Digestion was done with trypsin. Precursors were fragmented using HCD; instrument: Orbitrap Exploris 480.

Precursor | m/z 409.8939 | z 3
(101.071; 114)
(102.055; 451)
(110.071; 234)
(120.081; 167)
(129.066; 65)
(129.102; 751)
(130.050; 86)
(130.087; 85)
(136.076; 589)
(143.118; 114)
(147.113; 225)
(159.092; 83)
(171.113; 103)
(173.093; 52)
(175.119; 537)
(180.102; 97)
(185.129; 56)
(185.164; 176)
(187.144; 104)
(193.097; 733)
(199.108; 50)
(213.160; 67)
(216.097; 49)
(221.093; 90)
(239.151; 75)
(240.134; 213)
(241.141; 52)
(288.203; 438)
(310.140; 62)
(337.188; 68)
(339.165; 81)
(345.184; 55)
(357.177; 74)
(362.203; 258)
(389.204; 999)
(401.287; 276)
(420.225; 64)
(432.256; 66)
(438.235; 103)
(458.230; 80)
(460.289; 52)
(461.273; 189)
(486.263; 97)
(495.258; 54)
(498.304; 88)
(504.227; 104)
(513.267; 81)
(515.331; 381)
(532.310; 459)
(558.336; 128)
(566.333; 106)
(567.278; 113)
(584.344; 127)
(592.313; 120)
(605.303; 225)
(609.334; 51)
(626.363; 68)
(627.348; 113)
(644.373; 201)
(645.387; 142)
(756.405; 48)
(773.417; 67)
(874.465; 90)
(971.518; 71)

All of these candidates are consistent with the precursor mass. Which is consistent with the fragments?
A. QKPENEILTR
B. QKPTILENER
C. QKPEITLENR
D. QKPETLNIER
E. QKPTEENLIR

E. Matched b and y ions: 4 for A, 5 for B, 4 for C, 5 for D and 10 for E.

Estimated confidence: 99%
Peak assignments: y1 +R = 175.119 | y2 +I = 288.203 | y3 +L = 401.287 | y4 +N = 515.331 | y5 +E = 644.373 | y6 +E = 773.417 | y7 +T = 874.465 | y8 +P = 971.518 | y8++ = 486.263 | b6++ = 357.177 | y4-NH3 = 498.304 | y5-H2O = 626.363 | y5-NH3 = 627.348 | b2-H2O = 239.151 | b2-NH3 = 240.134 | b2-H2O++ = 120.081 | b3-NH3 = 337.188 | b4-NH3 = 438.235 | b5-NH3 = 567.278 | a1 = 101.071 | imm(E) = 102.055
Another precursor seems to contribute: VKPSATIAVSQK, charge 3, m/z 410.25; its peaks: y1 = 147.113 | y3 = 362.203 | y4 = 461.273 | y5 = 532.310 | b6 = 584.344